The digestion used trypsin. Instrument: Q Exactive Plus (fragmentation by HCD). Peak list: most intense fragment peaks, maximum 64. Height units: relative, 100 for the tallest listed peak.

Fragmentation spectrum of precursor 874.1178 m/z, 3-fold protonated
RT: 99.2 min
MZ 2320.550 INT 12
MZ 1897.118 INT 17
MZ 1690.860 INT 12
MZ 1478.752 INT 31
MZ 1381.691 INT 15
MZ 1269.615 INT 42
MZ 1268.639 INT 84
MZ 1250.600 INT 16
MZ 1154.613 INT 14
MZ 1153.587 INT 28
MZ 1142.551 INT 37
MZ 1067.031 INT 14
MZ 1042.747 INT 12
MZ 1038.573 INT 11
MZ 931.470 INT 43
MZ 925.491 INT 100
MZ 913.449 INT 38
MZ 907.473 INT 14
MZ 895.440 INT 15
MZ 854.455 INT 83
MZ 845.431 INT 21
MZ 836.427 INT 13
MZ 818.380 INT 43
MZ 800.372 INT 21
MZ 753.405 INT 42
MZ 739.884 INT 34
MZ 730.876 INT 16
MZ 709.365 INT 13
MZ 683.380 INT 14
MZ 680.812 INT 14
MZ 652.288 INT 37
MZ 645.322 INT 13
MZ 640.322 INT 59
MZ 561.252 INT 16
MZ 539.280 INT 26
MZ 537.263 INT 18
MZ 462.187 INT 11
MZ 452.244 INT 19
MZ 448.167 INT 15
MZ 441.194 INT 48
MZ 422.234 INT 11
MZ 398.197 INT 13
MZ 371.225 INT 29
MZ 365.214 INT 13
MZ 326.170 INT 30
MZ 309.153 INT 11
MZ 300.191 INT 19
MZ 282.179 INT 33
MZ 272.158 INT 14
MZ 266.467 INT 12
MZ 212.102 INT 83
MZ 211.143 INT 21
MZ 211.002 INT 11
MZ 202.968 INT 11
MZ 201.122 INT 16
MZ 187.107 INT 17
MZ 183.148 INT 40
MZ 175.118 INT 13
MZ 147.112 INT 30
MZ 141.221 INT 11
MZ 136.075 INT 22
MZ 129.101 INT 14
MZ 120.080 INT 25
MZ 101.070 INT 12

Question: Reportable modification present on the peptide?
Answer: No reportable modification.

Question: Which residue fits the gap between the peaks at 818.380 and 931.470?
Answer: The gap is 113.090, which matches leucine or isoleucine (L/I), residue mass 113.084.

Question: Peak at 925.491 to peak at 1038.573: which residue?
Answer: Spacing 113.082 -> leucine or isoleucine (L/I), residue mass 113.084.

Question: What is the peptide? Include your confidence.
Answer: VSLASGTSDIPNPIDDLATLTSSFAK
How sure: 99%

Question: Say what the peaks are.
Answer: imm. F 120.080 | y1-H2O 129.101 | y1 147.112 | internal IP-CO 183.148 | b2 187.107 | y2-NH3 201.122 | internal IP 211.143 | internal PN 212.102 | internal SLA 272.158 | b3-H2O 282.179 | b3 300.191 | internal PNP 309.153 | internal DIP 326.170 | y3 365.214 | b4 371.225 | internal IPNP 422.234 | internal PIDD 441.194 | y4 452.244 | internal PNPID 537.263 | y5 539.280 | y6 640.322 | internal PNPIDD 652.288 | y14-H2O++ 730.876 | y14++ 739.884 | y7 753.405 | b9-H2O 800.372 | b9 818.380 | y16-H2O++ 836.427 | y16++ 845.431 | y8 854.455 | y9-H2O 907.473 | b10-H2O 913.449 | y9 925.491 | b10 931.470 | y10 1038.573 | b12 1142.551 | y11 1153.587 | y12-H2O 1250.600 | y12 1268.639 | y13 1381.691 | y14 1478.752

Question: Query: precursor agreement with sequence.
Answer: theoretical_mz=874.1166; error=+1.4 ppm.

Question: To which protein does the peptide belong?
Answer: Peroxidase (AXG93_777s1100, A0A176VQM9), residues 147 to 172.